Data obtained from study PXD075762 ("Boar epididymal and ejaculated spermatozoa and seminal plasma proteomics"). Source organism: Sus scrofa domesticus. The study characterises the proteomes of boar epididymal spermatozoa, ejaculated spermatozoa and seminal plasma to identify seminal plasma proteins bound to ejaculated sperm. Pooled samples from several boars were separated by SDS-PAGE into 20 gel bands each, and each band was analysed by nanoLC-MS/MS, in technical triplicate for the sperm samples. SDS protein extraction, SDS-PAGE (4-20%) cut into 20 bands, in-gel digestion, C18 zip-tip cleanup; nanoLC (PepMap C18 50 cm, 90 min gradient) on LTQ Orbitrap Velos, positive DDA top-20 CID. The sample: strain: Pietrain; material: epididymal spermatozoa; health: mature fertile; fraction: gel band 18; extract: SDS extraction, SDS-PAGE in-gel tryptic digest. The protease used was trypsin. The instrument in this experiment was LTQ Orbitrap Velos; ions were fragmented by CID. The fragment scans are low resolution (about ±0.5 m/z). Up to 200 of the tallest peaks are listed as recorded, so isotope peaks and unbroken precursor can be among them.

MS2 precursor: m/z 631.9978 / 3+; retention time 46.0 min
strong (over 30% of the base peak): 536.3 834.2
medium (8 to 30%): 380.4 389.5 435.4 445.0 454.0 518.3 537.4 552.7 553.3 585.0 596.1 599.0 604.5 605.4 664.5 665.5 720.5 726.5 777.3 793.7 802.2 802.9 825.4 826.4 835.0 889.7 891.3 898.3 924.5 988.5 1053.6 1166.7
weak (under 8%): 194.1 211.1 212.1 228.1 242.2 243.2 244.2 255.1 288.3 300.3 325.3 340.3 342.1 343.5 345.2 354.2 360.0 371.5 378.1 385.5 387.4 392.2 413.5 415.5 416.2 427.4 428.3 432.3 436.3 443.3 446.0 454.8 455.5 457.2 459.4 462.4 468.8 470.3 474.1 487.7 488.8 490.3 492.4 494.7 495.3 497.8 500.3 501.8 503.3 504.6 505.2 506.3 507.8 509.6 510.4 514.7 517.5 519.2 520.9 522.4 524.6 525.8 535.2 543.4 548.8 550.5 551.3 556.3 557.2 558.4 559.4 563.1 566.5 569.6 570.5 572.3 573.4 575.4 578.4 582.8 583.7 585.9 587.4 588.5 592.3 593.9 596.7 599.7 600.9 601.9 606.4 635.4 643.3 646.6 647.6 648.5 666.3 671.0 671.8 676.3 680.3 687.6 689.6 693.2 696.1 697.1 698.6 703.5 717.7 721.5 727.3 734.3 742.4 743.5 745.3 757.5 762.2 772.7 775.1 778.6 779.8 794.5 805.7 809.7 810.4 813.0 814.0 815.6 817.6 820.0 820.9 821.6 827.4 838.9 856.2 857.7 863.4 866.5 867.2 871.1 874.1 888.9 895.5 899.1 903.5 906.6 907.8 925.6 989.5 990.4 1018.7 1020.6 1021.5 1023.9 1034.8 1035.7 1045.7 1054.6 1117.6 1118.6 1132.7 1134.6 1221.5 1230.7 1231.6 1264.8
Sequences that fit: {"VQNIRDM(+15.99)DELKTFLR": "99%"}
Mods: oxidation on M7 | Calculated monoisotopic mass: 1892.9778 Da | Precursor error: -3.3 ppm | Explained intensity: 38% | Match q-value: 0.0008 | Source protein: Thioredoxin domain-containing protein 8 (TXNDC8, A0A8D0J108) | Protein's organism: Sus scrofa | Residues the ladder does not order: R5-D6, M7-D8, L14-R15
Marked peaks: 288.3 -> y2 | 389.5 -> y6++ | 435.4 -> y3 | 436.3 -> y3 M+1 | 445.0 -> y7-H2O++ | 454.0 -> y7++ | 518.3 -> y4-H2O or y12+++ | 536.3 -> y4 | 537.4 -> y4 M+1 | 585.0 -> y9++ | 599.0 -> y14+++ | 664.5 -> y5 | 665.5 -> y5 M+1 | 720.5 -> y11++ | 726.5 -> b6 | 727.3 -> b6 M+1 | 777.3 -> y12++ | 834.2 -> y13++ | 898.3 -> y14++ | 906.6 -> y7 | 988.5 -> b8 | 989.5 -> b8 M+1 | 1117.6 -> b9 | 1118.6 -> b9 M+1 | 1230.7 -> b10 | 1231.6 -> b10 M+1